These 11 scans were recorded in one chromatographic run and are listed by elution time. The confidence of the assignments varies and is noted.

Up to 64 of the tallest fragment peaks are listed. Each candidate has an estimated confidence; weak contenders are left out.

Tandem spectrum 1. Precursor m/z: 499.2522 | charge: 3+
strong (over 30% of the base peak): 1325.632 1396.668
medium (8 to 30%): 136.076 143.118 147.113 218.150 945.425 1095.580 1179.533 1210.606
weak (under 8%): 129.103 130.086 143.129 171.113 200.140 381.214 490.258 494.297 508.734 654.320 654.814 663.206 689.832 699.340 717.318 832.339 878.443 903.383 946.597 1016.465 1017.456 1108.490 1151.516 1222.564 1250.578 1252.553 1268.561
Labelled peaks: 147.113 is y1 +K; 218.150 is y2 +A; 381.214 is y3 +Y; 494.297 is y4 +L; 1095.580 is y9; 1210.606 is y10 +D; 1325.632 is y11 +D; 1396.668 is y12 +A; 171.113 is b2 +VA; 129.103 is y1-H2O; 130.086 is y1-NH3; 200.140 is y2-H2O; 654.320 is y11-H2O^2+; 654.814 is y11-NH3^2+; 689.832 is y12-H2O^2+; 143.118 is a2; 136.076 is imm(Y)
Top hit: VADDTQRSELYAK
Est. probability: 0.99

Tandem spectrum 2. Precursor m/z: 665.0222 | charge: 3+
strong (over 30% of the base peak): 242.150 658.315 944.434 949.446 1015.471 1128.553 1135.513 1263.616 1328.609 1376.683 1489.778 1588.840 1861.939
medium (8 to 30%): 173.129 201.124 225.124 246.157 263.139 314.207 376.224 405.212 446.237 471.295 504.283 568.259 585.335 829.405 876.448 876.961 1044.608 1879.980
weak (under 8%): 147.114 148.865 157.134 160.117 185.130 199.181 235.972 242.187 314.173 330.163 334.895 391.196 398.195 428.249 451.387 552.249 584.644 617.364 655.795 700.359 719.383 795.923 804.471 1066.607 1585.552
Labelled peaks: 246.157 is y2 +AR; 446.237 is y4 +AE; 658.315 is y6 +PD; 398.195 is y7^2+ +H; 949.446 is y9 +PG; 1135.513 is y11 +GE; 568.259 is y11^2+; 1263.616 is y12 +K; 1376.683 is y13 +L; 1489.778 is y14 +L; 1588.840 is y15 +V; 876.448 is y16^2+ +Y; 584.644 is y16^3+; 1879.980 is y17 +Q; 242.150 is b2 +IQ; 405.212 is b3 +Y; 504.283 is b4 +V; 617.364 is b5 +L; 1044.608 is b9; 1861.939 is y17-H2O; 225.124 is b2-NH3; 242.187 is internal-LK; 263.139 is internal-YV; 376.224 is internal-YVL; 391.196 is internal-QYV; 428.249 is internal-LKGE
Top hit: IQYVLLKGEPGHPDAEAR
Est. probability: 0.99
Another precursor seems to contribute: SLIADEDNPNLK (2+), giving 147.114 is y1; 201.124 is b2; 314.207 is b3; 471.295 is y4; 585.335 is y5; 700.359 is y6; 829.405 is y7; 944.434 is y8; 1015.471 is y9; 1128.553 is y10

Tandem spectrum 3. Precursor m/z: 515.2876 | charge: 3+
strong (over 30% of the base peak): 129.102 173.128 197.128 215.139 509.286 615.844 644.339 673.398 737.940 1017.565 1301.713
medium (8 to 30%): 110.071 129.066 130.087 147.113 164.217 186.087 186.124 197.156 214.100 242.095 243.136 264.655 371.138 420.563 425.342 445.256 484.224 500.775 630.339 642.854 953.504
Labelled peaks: 147.113 is y1 +K; 445.256 is y8^2+; 1017.565 is y9 +Q; 509.286 is y9^2+; 615.844 is y11^2+ +NV; 1301.713 is y12 +A; 243.136 is b2 +EL; 129.102 is y1-H2O; 130.087 is y1-NH3; 500.775 is y9-NH3^2+; 215.139 is a2; 186.087 is internal-AN
Top hit: ELANVQDLTVRGTK
Est. probability: 0.90

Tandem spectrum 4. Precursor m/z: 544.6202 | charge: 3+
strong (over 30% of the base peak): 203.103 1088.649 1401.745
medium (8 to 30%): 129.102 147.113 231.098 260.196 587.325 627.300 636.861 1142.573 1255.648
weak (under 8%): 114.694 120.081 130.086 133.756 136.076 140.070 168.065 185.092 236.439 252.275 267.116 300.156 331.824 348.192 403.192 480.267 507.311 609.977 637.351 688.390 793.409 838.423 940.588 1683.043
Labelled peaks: 147.113 is y1 +K; 260.196 is y2 +L; 507.311 is y9^2+; 587.325 is y10^2+ +C(cam); 636.861 is y11^2+ +V; 1401.745 is y12 +E; 231.098 is b2 +TE; 129.102 is y1-H2O; 130.086 is y1-NH3; 203.103 is a2; 300.156 is internal-IDA
Top hit: TEEVC(cam)ARQIDAVLK
Est. probability: 0.90

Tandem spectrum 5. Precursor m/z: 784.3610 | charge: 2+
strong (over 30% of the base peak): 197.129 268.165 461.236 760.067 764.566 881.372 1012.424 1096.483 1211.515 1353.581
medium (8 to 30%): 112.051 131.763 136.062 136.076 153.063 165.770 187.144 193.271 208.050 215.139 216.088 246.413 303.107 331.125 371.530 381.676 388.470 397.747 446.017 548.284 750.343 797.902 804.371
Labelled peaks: 461.236 is y4; 804.371 is y7 +DEV; 1096.483 is y9 +YE; 1211.515 is y10 +D; 1353.581 is y12 +AA; 215.139 is b2 +LT; 197.129 is b2-H2O; 268.165 is b3-H2O; 187.144 is a2; 136.076 is imm(Y)
Top hit: LTAADYEDEVAQDK
Est. probability: 0.90

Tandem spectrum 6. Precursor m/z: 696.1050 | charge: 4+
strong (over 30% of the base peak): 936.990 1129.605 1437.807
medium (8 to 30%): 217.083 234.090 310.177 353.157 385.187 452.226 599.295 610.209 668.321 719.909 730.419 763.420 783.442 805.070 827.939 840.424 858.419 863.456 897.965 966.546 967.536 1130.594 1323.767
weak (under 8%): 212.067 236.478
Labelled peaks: 730.419 is y6; 966.546 is y8 +HV; 1437.807 is y13; 783.442 is y14^2+ +Q; 353.157 is b3 +HSQ; 452.226 is b4 +V; 599.295 is b5 +F; 668.321 is b6-H2O; 385.187 is b7-H2O^2+
Top hit: HSQVFSTAEDNQSAVTIHVLQGERK
Est. probability: 0.90

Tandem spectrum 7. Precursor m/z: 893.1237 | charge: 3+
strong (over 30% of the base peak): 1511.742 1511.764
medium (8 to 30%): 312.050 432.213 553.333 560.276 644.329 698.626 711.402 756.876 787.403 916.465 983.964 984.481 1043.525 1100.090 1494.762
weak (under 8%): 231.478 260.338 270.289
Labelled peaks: 432.213 is y3 +EQR; 560.276 is y4 +Q; 787.403 is y6 +QV; 1043.525 is y8 +QQ; 1511.764 is y13; 983.964 is y18^2+; 711.402 is b8; 553.333 is internal-PVSLGV
Top hit: ASPVSLGVPSEAAPVGSQQQQVQEQR
Est. probability: 0.60
Runners-up: something unlisted 0.40

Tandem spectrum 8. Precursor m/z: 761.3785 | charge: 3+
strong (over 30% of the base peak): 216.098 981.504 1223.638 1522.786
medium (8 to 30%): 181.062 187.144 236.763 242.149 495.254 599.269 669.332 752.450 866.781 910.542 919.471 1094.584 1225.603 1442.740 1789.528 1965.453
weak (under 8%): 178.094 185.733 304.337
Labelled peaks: 669.332 is y5; 981.504 is y8 +PSK; 1094.584 is y9 +L; 1223.638 is y10 +E; 216.098 is b2 +SQ
Top hit: SQETGNTEIVELPSKPDFYK
Est. probability: 0.90

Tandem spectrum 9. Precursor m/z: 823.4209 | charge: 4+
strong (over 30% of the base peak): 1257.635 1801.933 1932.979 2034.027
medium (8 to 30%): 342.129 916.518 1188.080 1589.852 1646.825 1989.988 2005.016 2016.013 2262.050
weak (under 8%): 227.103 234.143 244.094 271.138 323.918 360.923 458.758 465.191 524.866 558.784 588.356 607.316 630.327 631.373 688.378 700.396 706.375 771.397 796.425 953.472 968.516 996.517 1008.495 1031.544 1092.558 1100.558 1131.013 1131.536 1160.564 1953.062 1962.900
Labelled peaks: 607.316 is y5; 706.375 is y6 +V; 916.518 is y8 +PI; 458.758 is y8^2+; 1031.544 is y9 +D; 1257.635 is y11 +PE; 688.378 is b6; 1589.852 is b14; 1801.933 is b16 +PD; 1932.979 is b17 +M; 2034.027 is b18 +T; 1188.080 is b21^2+ +PED; 2016.013 is b18-H2O; 1008.495 is b18-H2O^2+; 227.103 is internal-PE; 342.129 is internal-PED
Top hit: FLVGRDGQVVQRFSPDMTPEDPIVMESIK
Est. probability: 0.90

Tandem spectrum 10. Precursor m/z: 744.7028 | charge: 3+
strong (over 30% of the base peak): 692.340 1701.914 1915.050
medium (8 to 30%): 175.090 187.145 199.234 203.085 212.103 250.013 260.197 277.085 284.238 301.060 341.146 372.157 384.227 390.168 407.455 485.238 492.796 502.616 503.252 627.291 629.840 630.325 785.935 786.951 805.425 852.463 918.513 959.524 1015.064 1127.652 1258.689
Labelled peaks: 692.340 is y7; 805.425 is y8 +L; 918.513 is y9 +L; 277.085 is b2 +EM(ox); 390.168 is b3 +L; 503.252 is b4 +I; 372.157 is b3-H2O; 485.238 is b4-H2O; 341.146 is internal-PNE
Top hit: EM(ox)LIADGIDPNELLNSMAAAK
Est. probability: 0.90

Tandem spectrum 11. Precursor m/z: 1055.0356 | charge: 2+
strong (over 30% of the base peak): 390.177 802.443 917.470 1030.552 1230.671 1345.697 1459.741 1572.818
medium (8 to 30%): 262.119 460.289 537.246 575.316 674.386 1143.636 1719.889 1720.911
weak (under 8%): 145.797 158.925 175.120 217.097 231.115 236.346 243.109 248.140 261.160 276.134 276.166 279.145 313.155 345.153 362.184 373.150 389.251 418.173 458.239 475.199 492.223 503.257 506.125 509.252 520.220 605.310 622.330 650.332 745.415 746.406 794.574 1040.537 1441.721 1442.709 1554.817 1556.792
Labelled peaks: 175.120 is y1 +R; 276.166 is y2 +T; 389.251 is y3 +L; 460.289 is y4 +A; 575.316 is y5 +D; 674.386 is y6 +V; 745.415 is y7 +A; 802.443 is y8 +G; 917.470 is y9 +D; 1030.552 is y10 +L; 1143.636 is y11 +L; 1230.671 is y12 +S; 1345.697 is y13 +D; 1459.741 is y14 +N; 1572.818 is y15 +I; 1719.889 is y16 +F; 262.119 is b2 +FN; 390.177 is b3 +Q; 537.246 is b4 +F; 650.332 is b5 +I; 1441.721 is y14-H2O; 1442.709 is y14-NH3; 1554.817 is y15-H2O; 373.150 is b3-NH3; 520.220 is b4-NH3; 362.184 is a3; 509.252 is a4; 243.109 is internal-NQ; 248.140 is internal-QF-CO; 261.160 is internal-FI; 276.134 is internal-QF
Top hit: FNQFINDSLLDGAVDALTR
Est. probability: 0.99

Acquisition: The sample was sourced from Salmonella enterica subsp. enterica serovar Typhimurium str. 14028S. Conditions of this sample: strain: 14028s (NCTC 12023); genotype: wild type; material: whole cell lysate; treatment: growth temperature 20 °C; medium: LB medium. Protein digestion was performed with trypsin. Instrument = Q Exactive.